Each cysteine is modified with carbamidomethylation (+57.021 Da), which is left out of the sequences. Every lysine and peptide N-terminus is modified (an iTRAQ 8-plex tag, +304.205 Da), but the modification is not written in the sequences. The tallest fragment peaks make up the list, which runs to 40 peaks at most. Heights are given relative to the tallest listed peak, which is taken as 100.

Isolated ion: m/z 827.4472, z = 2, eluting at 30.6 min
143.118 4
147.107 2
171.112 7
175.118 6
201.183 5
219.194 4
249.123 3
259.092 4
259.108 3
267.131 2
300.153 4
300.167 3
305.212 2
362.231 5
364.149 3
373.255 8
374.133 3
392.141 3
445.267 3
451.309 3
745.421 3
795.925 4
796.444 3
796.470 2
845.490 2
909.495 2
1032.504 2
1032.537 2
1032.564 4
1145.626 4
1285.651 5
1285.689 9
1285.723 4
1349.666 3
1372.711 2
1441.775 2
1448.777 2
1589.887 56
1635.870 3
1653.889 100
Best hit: GM(+15.99)IGMVSIGDVVR - 90%
Chemical formula: C63[13C]7H124N19[15N]O21S2 | Calculated monoisotopic mass: 1652.8897 Da | Mass error: -5.9 ppm | Order taken from the database: G4-V6, S7-D10
Peak assignments: 175.118 y(1)+; 373.255 y(3)+; 745.421 y(7)+; 1032.564 y(10)+; 1145.626 y(11)+; 362.231 b(1)+; 909.495 b(6)+; 445.267 b(2)-CH4SO+; 845.490 b(6)-CH4SO+; 1653.889 p+; 305.212 tag ion

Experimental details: Organism of origin: Arachis hypogaea. The peptides come from proteins digested with trypsin. Mass spectrometer used: TripleTOF 5600.